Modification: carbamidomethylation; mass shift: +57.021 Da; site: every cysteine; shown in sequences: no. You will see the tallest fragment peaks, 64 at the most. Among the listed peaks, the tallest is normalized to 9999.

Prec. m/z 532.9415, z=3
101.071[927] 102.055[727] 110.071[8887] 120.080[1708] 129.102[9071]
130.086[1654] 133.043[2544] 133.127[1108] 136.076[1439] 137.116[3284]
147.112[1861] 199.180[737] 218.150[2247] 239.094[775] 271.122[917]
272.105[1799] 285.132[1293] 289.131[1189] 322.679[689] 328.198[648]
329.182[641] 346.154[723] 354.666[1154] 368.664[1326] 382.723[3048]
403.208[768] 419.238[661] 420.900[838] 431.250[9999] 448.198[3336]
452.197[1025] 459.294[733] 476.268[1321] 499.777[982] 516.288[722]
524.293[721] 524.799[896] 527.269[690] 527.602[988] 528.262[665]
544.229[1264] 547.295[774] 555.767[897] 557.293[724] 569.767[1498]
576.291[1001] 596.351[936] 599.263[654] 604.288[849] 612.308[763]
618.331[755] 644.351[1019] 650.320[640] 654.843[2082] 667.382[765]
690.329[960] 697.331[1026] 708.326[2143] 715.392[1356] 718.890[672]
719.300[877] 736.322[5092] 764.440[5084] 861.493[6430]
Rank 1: CKYFHPPAHLQAK - 99%
Mods: only the fixed ones | Chemical formula: C74H109N21O17S | Precursor mass error: -0.3 ppm | Residues whose order the peaks leave open: L10-Q11
What each peak is: 147.112 y1, 218.150 y2, 459.294 y4, 596.351 y5, 667.382 y6, 764.440 y7, 382.723 y7++, 861.493 y8, 431.250 y8++, 499.777 y9++, 654.843 y11++, 718.890 y12++, 289.131 b2, 452.197 b3, 599.263 b4, 736.322 b5, 368.664 b5++, 569.767 b9++, 690.329 b11++, 129.102 y1-H2O, 130.086 y1-NH3, 328.198 y3-H2O, 329.182 y3-NH3, 271.122 b2-H2O, 272.105 b2-NH3, 719.300 b5-NH3, 133.043 a1, 708.326 a5, 527.269 parent-NH3+++, 285.132 int. FH, 403.208 int. HPPA, 419.238 int. PAHL, 448.198 int. YFH, 516.288 int. PPAHL, 547.295 int. PAHLQ, 576.291 int. KYFH, 618.331 int. PAHLQA, 644.351 int. PPAHLQ, 101.071 imm Q, 110.071 imm H, 120.080 imm F, 136.076 imm Y, 527.602 parent-NH3+++ isotope

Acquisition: The sample is from Homo sapiens. Recorded for this sample: extract: whole proteome; method: triplex SILAC (light/medium/heavy), basic reversed-phase fractionation, Q Exactive; silac mix: light lenalidomide 1 uM, medium lenalidomide 10 uM, heavy DMSO; fraction: 09. The proteins were cleaved with trypsin. Ion dissociation was performed by HCD.